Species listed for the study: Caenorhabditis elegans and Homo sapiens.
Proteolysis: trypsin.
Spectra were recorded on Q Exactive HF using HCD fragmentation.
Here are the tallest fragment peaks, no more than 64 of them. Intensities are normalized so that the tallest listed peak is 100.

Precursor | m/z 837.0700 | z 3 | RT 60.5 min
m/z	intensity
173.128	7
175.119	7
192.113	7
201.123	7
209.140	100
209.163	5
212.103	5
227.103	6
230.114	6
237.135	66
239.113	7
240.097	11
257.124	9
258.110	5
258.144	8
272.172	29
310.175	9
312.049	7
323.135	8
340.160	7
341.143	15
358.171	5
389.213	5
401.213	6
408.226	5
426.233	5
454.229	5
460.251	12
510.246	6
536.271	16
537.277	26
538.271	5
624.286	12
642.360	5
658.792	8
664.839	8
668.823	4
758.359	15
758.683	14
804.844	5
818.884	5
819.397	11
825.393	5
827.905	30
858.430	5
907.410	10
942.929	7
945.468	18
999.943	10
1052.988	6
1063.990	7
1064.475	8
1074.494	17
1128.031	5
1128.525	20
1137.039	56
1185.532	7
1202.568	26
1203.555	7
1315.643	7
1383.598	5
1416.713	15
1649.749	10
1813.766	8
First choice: HVPAGFHNPSEDRYVVEDANQK
How sure: fairly confident, 90%
Modifications: none; Intensity explained: 40%; From protein: Cell division cycle 5-like protein (cdc-5l, G5EFC4); Location: 221-242; Taxon: Caenorhabditis elegans; Precursor neutral mass: 2508.188 Da; Order not fixed by the main ion series: H1-V2, P3-A4, G5-N8, P9-E11, D12-D18, N20-K22
Fragment matches: 209.140 [a2+] | 237.135 [b2+] | 258.144 [y2-NH3+] | 389.213 [y3+] | 460.251 [y4+] | 510.246 [internal PAGFH] | 624.286 [internal PAGFHN] | 668.823 [y11++] | 758.359 [y20+++] | 825.393 [y14++] | 1052.988 [y18++] | 1128.031 [y20-H2O++] | 1128.525 [y20-NH3++] | 1137.039 [y20++]